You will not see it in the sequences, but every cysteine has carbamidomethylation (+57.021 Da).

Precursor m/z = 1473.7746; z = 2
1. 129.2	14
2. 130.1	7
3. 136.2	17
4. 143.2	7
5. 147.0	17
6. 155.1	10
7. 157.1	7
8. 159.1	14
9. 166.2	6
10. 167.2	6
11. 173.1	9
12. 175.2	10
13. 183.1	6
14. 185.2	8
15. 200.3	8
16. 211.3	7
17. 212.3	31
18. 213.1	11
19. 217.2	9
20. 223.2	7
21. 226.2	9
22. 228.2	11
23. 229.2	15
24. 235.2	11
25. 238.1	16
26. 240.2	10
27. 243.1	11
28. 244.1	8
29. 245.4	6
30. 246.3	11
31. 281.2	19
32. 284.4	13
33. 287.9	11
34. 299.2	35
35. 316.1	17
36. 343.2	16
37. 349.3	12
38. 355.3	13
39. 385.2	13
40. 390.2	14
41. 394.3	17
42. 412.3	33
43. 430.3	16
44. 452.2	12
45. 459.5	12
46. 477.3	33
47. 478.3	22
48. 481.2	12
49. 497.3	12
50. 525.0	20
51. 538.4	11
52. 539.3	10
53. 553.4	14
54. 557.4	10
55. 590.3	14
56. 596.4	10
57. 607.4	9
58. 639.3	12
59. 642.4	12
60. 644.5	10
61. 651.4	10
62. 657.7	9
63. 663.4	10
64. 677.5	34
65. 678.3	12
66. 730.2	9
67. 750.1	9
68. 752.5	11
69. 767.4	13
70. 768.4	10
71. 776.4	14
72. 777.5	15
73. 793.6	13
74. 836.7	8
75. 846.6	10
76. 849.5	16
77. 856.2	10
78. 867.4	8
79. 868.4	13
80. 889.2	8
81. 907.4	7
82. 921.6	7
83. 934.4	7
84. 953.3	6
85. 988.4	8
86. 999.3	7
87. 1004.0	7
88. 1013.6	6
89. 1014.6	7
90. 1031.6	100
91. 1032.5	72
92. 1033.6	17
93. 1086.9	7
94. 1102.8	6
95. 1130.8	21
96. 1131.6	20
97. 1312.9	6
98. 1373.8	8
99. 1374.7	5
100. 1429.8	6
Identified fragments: y1+ at 147.0, y2+ at 246.3, y4+ at 390.2, y5+ at 477.3, y6+ at 590.3, y7+ at 677.5, y8+ at 776.4, y10+ at 934.4, y11+ at 1031.6, y12+ at 1130.8, y15+ at 1373.8, b4+ at 355.3, y2-H2O+ at 228.2, y2-NH3+ at 229.2, y3-NH3+ at 316.1, y11-H2O+ at 1013.6, y11-NH3+ at 1014.6, b3-H2O+ at 240.2, b5-NH3+ at 452.2, b6-H2O+ at 538.4, b7-H2O+ at 651.4, a9+ at 868.4, y7+ isotope at 678.3, y11+ isotope at 1032.5, y15+ isotope at 1374.7
Rank 1: GSIPNSLLNQVDTSFGSVVPGTVSISGSVK - fairly confident
Modified residues: none
Calculated mass: 2945.5346 Da
Explained intensity: 36%

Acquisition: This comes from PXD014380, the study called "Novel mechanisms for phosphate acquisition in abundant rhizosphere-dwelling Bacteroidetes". Sampled organism(s): Flavobacterium sp. 316. Sample details: strain: DSM2064 (UW101); treatment: phosphate replete; dose: 1.4 mM KH2PO4; medium: Minimal A medium with glucose. The proteins underwent trypsin digestion. Acquired on Orbitrap Fusion ETD. Fragment tolerance: 0.5 m/z.